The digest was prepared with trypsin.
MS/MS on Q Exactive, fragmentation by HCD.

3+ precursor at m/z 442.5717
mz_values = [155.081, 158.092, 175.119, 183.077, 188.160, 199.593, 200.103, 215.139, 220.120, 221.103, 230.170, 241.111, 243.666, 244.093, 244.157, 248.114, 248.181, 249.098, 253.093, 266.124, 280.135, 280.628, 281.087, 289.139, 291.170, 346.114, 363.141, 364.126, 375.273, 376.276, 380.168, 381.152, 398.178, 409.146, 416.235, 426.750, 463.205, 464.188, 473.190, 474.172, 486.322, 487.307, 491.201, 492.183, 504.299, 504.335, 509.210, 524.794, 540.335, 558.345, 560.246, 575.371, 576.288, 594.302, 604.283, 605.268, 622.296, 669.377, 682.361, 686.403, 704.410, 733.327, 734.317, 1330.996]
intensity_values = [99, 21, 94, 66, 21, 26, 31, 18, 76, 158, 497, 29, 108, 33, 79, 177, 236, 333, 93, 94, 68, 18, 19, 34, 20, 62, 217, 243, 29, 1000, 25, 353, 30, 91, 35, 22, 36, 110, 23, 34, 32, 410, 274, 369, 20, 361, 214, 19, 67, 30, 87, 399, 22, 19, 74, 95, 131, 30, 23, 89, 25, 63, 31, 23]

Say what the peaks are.
int. AQ 200.10, cleaved tag 230.17, int. DQ 244.09, y2-NH3(2+) 244.16, b2-H2O 248.11, b2-NH3 249.10, int. HD 253.09, b2 266.12, b3-H2O 363.14, b3-NH3 364.13, y1 376.28, b3 381.15, y2-H2O 486.32, y2-NH3 487.31, b4-H2O 491.20, b4-NH3 492.18, y2 504.34, b4 509.21, y3-NH3 558.35, y3 575.37, a5 594.30, b5-H2O 604.28, b5-NH3 605.27, b5 622.30, y4-H2O 686.40, y4 704.41, b6-H2O 733.33, b6-NH3 734.32

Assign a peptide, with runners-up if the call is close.
#1 QHDQLEAQK[TMT6plex] (confidence 99%)

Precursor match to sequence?
Error in ppm: -0.4 (calculated m/z 442.5719).

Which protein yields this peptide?
Nucleobindin-2 (NUCB2, P80303), residues 378 to 386.

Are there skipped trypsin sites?
The peptide contains none.